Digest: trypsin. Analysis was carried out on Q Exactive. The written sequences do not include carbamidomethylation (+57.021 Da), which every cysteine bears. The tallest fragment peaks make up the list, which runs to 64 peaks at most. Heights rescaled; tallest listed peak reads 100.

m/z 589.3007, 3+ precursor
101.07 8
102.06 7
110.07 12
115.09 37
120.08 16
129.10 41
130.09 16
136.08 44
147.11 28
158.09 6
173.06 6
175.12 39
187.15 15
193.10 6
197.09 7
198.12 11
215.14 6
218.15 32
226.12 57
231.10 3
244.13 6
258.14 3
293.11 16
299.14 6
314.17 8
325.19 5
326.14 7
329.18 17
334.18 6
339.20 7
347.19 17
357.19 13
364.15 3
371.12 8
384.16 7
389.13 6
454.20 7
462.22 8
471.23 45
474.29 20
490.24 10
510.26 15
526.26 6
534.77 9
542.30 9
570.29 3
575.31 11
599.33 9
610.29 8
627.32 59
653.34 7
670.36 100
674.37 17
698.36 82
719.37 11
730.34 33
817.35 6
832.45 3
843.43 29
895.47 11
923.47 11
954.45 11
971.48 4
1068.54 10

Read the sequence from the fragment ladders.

The neutral mass of the precursor (m/z 589.3007, 3+) is 1764.880 Da.

The y ions, taken from the C-terminus, build up from water plus a proton (19.018):
y1 147.11: +128.09 = K
y2 218.15: +71.04 = A
y3 347.19: +129.04 = E
y4 510.26: +163.07 = Y
y6 730.34: +220.08 = a gap that may be G + Y (this step gives no order)
y7 843.43: +113.09 = L/I
y8 971.48: +128.05 = Q
y9 1068.54: +97.06 = P
Delta mass, final y ion to intact peptide (MH+): 697.35 = a stretch of undetermined residues

b ions: N-terminus first, starting mass one proton (1.007):
b ion 357.19: +356.18 = a stretch of undetermined residues
b ion 471.23: +114.04 = N
b ion 570.29: +99.06 = V
b ion 627.32: +57.03 = G
b ion 698.36: +71.04 = A
b ion 923.47: +225.11 = a gap that may be P + Q (this step gives no order)

So far the sequence reads [356.18]NVGAPQL[220.08]YEAK, with masses in place of the unread parts. L = Leu or Ile.

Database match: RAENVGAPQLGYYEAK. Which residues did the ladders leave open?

356.18: RAE, 356.181 by calculation
220.08: GY, 220.085 by calculation
Whole peptide: calculated 1764.879 Da, measured 1764.880.

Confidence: firm
Fragment annotation: 101.07 [Q immonium]; 102.06 [E immonium]; 129.10 [y1-H2O]; 130.09 [y1-NH3]; 136.08 [Y immonium]; 147.11 [y1]; 198.12 [internal-PQ-CO]; 218.15 [y2]; 226.12 [internal-PQ]; 293.11 [internal-YE]; 314.17 [b6 2+]; 325.19 [internal-VGAP]; 329.18 [y3-H2O]; 334.18 [internal-LGY]; 339.20 [internal-PQL]; 347.19 [y3]; 357.19 [b3]; 364.15 [internal-YEA]; 384.16 [internal-GYY]; 454.20 [b4-NH3]; 471.23 [b4]; 510.26 [y4]; 526.26 [y9-NH3 2+]; 534.77 [y9 2+]; 542.30 [a5]; 570.29 [b5]; 599.33 [a6]; 610.29 [b6-NH3]; 627.32 [b6]; 670.36 [a7]; 698.36 [b7]; 730.34 [y6]; 843.43 [y7]; 895.47 [a9]; 923.47 [b9]; 954.45 [y8-NH3]; 971.48 [y8]; 1068.54 [y9]